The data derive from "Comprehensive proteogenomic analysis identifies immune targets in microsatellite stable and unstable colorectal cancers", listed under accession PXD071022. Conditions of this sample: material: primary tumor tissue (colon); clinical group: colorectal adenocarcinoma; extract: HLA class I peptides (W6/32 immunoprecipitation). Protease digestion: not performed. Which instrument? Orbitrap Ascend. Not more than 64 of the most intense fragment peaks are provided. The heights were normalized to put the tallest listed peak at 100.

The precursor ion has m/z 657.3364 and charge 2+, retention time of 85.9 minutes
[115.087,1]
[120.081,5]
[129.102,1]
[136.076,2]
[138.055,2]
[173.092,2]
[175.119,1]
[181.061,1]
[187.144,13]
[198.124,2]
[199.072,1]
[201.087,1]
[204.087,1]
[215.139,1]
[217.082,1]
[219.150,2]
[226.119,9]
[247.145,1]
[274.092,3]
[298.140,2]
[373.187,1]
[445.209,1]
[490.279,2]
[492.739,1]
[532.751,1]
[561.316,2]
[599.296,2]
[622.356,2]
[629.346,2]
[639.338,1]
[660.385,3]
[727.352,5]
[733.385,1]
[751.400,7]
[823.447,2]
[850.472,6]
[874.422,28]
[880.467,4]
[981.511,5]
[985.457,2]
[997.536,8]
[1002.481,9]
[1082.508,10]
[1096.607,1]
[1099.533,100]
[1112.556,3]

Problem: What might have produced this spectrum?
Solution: TIPQFQNFYR 99%

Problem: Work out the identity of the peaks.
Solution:
120.08,F immonium
136.08,Y immonium
175.12,y(1)+
187.14,a(2)+
198.12,int(PQ-CO)
215.14,b(2)+
226.12,int(PQ)
373.19,int(PQF)
599.30,y(4)+
727.35,y(5)+
874.42,y(6)+
985.46,y(7)-NH3+
1002.48,y(7)+
1082.51,y(8)-NH3+
1099.53,y(8)+